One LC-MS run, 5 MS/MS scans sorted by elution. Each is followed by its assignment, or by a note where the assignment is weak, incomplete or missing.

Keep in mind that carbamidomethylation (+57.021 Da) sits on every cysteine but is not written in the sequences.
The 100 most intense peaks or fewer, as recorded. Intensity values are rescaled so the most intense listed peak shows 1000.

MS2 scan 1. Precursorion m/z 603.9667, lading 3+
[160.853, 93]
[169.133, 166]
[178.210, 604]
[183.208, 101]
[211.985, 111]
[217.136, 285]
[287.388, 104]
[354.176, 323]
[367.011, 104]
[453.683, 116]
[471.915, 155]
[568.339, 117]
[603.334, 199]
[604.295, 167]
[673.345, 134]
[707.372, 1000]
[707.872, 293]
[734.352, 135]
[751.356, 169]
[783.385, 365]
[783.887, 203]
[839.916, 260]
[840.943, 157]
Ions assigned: y6 at 751.356 | y11^2+ at 783.385 | y12^2+ at 839.916 | a2 at 217.136 | y11^2+ iso1 at 783.887
Proposed peptides: {"MLK[GG]EWEKFQEEAK": "50%", "MLKEWEK[GG]FQEEAK": "35%"}
Neutral mass: 1808.878 Da

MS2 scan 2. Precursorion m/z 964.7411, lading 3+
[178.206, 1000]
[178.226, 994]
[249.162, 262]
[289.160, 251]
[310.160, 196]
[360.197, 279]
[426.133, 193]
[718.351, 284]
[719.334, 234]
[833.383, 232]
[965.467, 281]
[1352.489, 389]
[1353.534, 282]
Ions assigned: y3 at 289.160 | y4 at 360.197 | y8 at 718.351 | y9 at 833.383 | y13 at 1352.489 | a2 at 249.162
Proposed peptides: {"IYCEDK[GG]QTFLQDCEDDGETAAGGR": "60%"}
Neutral mass: 2891.201 Da

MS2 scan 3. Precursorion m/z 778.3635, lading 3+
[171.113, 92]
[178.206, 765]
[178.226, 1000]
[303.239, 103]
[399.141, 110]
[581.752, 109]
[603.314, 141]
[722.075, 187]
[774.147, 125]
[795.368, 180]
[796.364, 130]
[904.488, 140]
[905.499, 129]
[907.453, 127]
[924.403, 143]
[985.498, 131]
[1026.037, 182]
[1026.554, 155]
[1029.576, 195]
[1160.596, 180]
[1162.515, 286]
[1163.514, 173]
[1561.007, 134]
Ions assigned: y5 at 603.314 | y10 at 1162.515 | y10^2+ at 581.752 | b8 at 985.498 | y10 iso1 at 1163.514
Proposed peptides: {"LASIDEK[GG]NWPSDEMPDFPK": "60%"}
Neutral mass: 2332.069 Da

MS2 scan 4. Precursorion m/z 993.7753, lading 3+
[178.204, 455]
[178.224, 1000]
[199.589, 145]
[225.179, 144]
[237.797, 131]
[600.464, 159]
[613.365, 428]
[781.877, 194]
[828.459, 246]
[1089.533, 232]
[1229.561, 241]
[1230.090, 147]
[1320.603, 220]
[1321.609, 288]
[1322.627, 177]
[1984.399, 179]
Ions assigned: y5 at 613.365 | y7 at 828.459 | y9 at 1089.533 | y11 at 1320.603 | y12^2+ at 781.877 | y11 iso1 at 1321.609
Proposed peptides: {"AYCEGCYVATLEK[GG]CATCSQPILDR": "60%"}
Neutral mass: 2978.304 Da

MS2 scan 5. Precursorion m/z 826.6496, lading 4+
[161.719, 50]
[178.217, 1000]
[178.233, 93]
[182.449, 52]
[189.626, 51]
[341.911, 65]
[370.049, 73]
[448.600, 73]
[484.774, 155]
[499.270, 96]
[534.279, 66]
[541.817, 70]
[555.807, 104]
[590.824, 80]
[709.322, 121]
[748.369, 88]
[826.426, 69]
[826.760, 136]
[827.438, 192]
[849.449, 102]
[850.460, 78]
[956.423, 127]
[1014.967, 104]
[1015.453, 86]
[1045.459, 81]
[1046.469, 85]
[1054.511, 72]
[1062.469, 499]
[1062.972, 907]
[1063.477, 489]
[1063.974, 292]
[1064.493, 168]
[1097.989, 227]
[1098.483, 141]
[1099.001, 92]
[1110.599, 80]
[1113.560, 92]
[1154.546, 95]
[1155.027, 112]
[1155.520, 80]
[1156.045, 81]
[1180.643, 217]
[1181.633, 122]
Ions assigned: y6 at 748.369 | y15^2+ at 956.423 | y17^2+ at 1062.469 | y18^2+ at 1097.989 | y19^2+ at 1154.546 | b6 at 849.449 | b9 at 1180.643 | b9^2+ at 590.824 | b6 iso1 at 850.460 | y17^2+ iso1 at 1062.972 | y17^2+ iso2 at 1063.477 | y17^2+ iso3 at 1063.974 | y18^2+ iso1 at 1098.483
Proposed peptides: {"[Gln->pyro-Glu]-QEK[GG]RPLFLAPDFDRWLDESDAEMELR": "60%"}
Neutral mass: 3302.569 Da

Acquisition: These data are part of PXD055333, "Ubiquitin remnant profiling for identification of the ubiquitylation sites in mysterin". The biological source of the sample is Homo sapiens. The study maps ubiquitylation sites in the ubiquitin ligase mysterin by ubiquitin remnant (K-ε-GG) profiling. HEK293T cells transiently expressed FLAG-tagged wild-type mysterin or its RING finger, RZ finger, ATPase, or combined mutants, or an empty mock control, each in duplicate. Protease used: trypsin. Fragmentation was carried out by HCD, with Orbitrap Fusion Lumos as the instrument.